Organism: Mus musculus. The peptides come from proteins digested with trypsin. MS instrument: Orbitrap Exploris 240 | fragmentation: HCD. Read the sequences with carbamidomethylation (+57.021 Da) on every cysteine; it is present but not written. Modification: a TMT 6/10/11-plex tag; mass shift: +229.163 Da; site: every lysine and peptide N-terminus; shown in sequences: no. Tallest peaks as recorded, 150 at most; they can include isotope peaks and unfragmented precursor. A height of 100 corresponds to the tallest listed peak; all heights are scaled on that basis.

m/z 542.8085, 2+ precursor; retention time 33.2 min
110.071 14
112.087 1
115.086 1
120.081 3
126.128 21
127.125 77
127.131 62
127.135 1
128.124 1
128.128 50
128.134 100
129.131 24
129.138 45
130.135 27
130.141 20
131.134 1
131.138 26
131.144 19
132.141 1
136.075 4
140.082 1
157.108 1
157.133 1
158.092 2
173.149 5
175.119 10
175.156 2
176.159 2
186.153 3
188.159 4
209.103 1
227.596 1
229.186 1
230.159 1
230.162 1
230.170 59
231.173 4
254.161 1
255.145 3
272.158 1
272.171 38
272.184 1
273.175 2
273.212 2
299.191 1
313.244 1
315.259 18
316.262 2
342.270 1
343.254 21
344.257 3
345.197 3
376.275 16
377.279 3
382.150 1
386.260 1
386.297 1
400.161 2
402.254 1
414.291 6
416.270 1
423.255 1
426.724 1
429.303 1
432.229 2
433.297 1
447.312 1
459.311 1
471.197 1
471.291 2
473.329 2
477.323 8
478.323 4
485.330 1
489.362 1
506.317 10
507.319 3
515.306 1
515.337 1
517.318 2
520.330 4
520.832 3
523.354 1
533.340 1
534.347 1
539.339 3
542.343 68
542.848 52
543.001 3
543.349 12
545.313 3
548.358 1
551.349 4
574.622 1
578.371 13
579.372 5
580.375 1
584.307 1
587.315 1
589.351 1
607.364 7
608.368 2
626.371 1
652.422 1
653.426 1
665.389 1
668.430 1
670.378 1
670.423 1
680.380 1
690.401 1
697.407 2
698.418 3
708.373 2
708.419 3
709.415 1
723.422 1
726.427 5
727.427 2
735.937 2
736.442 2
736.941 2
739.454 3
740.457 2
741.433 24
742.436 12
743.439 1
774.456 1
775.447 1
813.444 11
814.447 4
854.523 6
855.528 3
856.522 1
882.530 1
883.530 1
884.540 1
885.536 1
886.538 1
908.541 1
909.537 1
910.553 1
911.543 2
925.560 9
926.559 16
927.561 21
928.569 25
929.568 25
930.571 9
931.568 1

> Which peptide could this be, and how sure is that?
{"LAHFDPR": "highly likely"}

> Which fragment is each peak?
175.12: y1 +R, 272.17: y2 +P, 343.25: b1 +L, 414.29: b2 +A, 551.35: b3 +H, 698.42: b4 +F, 813.44: b5 +D, 157.11: y1-18, 158.09: y1-17, 254.16: y2-18, 255.15: y2-17, 533.34: b3-18, 315.26: a1, 386.30: a2, 523.35: a3, 670.42: a4, 400.16: int(HFD), 471.20: int(AHFD), 110.07: immonium H, 112.09: immonium R-17, 120.08: immonium F, 230.17: whole tag, 126.13: reporter, 127.13: reporter, 127.13: reporter, 127.14: reporter, 128.12: reporter, 128.13: reporter, 128.13: reporter, 129.13: reporter, 129.14: reporter, 130.14: reporter, 130.14: reporter, 131.13: reporter, 131.14: reporter, 131.14: reporter, 132.14: reporter M+1, 231.17: whole tag M+1, 273.18: y2 M+1, 316.26: a1 M+1, 344.26: b1 M+1, 814.45: b5 M+1

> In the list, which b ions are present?
b1, b2, b3, b4 and b5.

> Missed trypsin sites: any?
No missed cleavages.